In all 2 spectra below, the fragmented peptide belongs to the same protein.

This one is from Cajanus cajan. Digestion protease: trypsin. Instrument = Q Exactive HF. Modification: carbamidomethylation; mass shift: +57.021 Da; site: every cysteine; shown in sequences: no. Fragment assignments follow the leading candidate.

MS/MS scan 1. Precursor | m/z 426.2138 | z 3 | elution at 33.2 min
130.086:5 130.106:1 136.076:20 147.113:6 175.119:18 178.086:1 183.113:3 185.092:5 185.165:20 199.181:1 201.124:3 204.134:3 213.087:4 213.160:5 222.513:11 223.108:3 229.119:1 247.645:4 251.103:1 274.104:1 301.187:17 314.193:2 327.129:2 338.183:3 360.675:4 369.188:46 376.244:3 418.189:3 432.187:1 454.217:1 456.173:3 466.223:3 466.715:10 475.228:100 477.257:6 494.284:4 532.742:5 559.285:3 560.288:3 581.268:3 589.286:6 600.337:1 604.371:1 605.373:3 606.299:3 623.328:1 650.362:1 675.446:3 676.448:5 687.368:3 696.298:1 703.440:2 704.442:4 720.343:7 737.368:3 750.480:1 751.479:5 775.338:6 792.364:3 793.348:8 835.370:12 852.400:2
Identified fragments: immonium Y at 136.08, y1 at 175.12, DP-CO internal at 185.09, a2 at 185.17, LD-CO internal at 201.12, DP internal at 213.09, b2 at 213.16, LD internal at 229.12, y3^2+ at 247.65, y2-NH3 at 314.19, PDN internal at 327.13, y5-NH3^2+ at 360.68, y5^2+ at 369.19, y6-NH3^2+ at 418.19, PDNE internal at 456.17, y7-H2O^2+ at 466.22, y7-NH3^2+ at 466.72, y7^2+ at 475.23, y3-NH3 at 477.26, y3 at 494.28, y8^2+ at 532.74, y9^2+ at 589.29, y4-NH3 at 606.30, y4 at 623.33, y5-NH3 at 720.34, y5 at 737.37, PDNEYR internal at 775.34, y6-NH3 at 835.37, y6 at 852.40
Putative peptide: VLDPDNEYRR
Reliability: 0.99

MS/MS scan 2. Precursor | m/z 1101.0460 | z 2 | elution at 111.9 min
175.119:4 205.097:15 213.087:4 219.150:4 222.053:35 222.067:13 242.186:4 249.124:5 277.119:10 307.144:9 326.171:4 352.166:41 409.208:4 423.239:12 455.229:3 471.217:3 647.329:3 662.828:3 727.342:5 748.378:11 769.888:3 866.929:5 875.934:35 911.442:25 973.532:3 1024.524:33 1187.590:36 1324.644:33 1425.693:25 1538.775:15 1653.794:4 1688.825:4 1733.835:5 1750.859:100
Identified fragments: y1 at 175.12, b2 at 205.10, PD internal at 213.09, PDL internal at 326.17, b3 at 352.17, y5 at 647.33, y10^2+ at 662.83, PDLTHY internal at 727.34, y6 at 748.38, y12^2+ at 769.89, y14-H2O^2+ at 866.93, y14^2+ at 875.93, y7 at 911.44, y8 at 1024.52, y9 at 1187.59, y10 at 1324.64, y11 at 1425.69, y12 at 1538.78, y13 at 1653.79, y14-NH3 at 1733.84, y14 at 1750.86
Putative peptide: FGFVPDLTHYLYTNNMLR
Reliability: 0.99

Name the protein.
Clathrin heavy chain (KK1_005682, A0A151U1D4).